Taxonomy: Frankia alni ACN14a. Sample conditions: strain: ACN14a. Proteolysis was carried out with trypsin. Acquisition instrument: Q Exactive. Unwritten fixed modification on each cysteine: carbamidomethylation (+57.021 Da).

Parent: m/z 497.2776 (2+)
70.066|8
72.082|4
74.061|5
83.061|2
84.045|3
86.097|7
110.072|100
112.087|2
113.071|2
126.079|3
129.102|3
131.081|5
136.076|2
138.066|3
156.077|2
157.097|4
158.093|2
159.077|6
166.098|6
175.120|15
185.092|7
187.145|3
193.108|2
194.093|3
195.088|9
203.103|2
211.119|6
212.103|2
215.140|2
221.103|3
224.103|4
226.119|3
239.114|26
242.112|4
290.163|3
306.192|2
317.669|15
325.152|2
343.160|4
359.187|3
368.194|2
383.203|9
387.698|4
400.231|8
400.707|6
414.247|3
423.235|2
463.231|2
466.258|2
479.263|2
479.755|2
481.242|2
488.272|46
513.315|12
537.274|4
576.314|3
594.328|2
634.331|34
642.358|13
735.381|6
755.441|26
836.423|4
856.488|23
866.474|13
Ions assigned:
175.120	y1
400.231	y3
513.315	y4
642.358	y5
755.441	y6
856.488	y7
239.114	b2
481.242	b4
594.328	b5
158.093	y1-NH3
383.203	y3-NH3
221.103	b2-H2O
463.231	b4-H2O
576.314	b5-H2O
211.119	a2
488.272	parent-H2O++
187.145	internal TI-CO
215.140	internal TI
226.119	internal PQ
70.066	P immonium
74.061	T immonium
84.045	E-H2O immonium
86.097	L/I immonium
110.072	H immonium
112.087	R-NH3 immonium
Putative peptide: HTIELPQR
How sure: almost certain, 99%
Molecular formula: C43H72N14O13
Theoretical neutral mass: 992.5403 Da
Error: +0.3 ppm
Explained intensity: 64%
Bond coverage: 6 of 7
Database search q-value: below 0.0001
Protein match: Chitin-binding protein (Partial match) (FRAAL0124, Q0RUD7)
Taxon: Frankia alni